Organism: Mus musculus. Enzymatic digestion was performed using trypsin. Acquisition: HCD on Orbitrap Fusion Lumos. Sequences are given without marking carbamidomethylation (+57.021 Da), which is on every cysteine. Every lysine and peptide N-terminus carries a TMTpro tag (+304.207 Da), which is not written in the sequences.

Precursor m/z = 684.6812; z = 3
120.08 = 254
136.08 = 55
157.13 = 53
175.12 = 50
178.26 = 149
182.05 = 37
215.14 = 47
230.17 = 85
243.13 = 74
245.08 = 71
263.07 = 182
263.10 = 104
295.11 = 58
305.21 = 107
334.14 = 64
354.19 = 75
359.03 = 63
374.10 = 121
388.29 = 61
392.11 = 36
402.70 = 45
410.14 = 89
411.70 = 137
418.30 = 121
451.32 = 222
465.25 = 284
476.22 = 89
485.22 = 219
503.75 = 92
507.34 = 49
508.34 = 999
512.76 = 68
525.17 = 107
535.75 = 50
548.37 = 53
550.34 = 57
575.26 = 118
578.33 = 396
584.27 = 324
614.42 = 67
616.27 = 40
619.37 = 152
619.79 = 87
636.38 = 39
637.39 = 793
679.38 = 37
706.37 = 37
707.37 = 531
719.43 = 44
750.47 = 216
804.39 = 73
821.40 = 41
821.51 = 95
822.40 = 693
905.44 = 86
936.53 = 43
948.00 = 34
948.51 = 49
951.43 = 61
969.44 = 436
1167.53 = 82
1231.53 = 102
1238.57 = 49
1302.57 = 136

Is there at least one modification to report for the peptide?
Modified: yes (oxidation on M5).

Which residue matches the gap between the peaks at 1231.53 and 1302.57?
The gap equals 71.04 and corresponds to alanine (A), which has a residue mass of 71.04.

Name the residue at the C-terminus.
Lysine, i.e. K.

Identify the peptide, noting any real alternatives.
- CLEDM(+15.99)FDALEGK | almost certain, 99%

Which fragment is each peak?
imm(F) at 120.08; internal LE-CO at 215.14; internal LE at 243.13; internal ED at 245.08; internal DM(+15.99) at 263.07; internal FD at 263.10; internal M(+15.99)F at 295.11; tag ion at 305.21; internal FDA at 334.14; internal EDM(+15.99)-H2O at 374.10; internal EDM(+15.99) at 392.11; internal DM(+15.99)F at 410.14; y1 at 451.32; b1 at 465.25; y2 at 508.34; internal DM(+15.99)FD at 525.17; a2 at 550.34; b2 at 578.33; y3-H2O at 619.37; y3 at 637.39; a3 at 679.38; b3 at 707.37; y4 at 750.47; b4-H2O at 804.39; y5 at 821.51; b4 at 822.40; b5-CH4SO at 905.44; y6 at 936.53; b5-H2O at 951.43; b5 at 969.44; b7-CH4SO at 1167.53; b7 at 1231.53; b8-CH4SO at 1238.57; b8 at 1302.57

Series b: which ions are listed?
b1, b2, b3, b4, b5, b7 and b8.